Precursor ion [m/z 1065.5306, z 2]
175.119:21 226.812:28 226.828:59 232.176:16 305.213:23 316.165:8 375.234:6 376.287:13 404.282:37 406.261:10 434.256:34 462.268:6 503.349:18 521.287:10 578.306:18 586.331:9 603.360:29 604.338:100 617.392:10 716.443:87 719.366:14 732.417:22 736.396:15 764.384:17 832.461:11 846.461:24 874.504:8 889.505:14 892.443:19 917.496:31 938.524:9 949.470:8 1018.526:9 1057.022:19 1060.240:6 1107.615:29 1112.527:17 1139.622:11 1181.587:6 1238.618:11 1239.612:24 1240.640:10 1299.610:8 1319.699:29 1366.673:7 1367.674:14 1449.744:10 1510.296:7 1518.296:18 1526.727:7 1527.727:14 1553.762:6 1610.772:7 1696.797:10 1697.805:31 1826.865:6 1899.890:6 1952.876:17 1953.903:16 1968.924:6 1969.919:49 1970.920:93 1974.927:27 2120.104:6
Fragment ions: y1 +R 175.119 | y3 +SL 375.234 | y4 +S 462.268 | y6 +AA 604.338 | y7 +D 719.366 | y8 +I 832.461 | y9 +W 1018.526 | y10 +Y 1181.587 | y11 +G 1238.618 | y12 +Q 1366.673 | y15 +SGW 1696.797 | b1 +(tmtpro)-E 434.256 | b2 +S 521.287 | b3 +G 578.306 | b4 +W 764.384 | b5 +Q 892.443 | b6 +G 949.470 | b7 +Y 1112.527 | b10 +WID 1526.727 | y6-H2O 586.331 | a1 406.261 | a4 736.396 | parent-NH3++ 1057.022 | tag ion 305.213
Top hit: (tmtpro)-ESGWQGYWIDAASSLR
Certainty: 99%
Mods: a TMTpro tag on the N-terminus; Calculated mass: 2129.0503 Da; Cleavages seen: 13 of 15; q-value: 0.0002; Neutral mass: 2129.047 Da; Order not fixed by the main ion series: S14-L15
Likely co-fragmented peptide: (tmtpro)-VVNDNAPQTAK(tmtpro)EPDYLDIPAFLR [z=3] - b2 503.349 | y5 603.360 | b3 617.392 | y6 716.443 | b4 732.417 | b5 846.461 | b6 917.496 | y9 1107.615 | y11 1319.699

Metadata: Proteolysis was carried out with trypsin. Analysis was carried out on Orbitrap Fusion Lumos.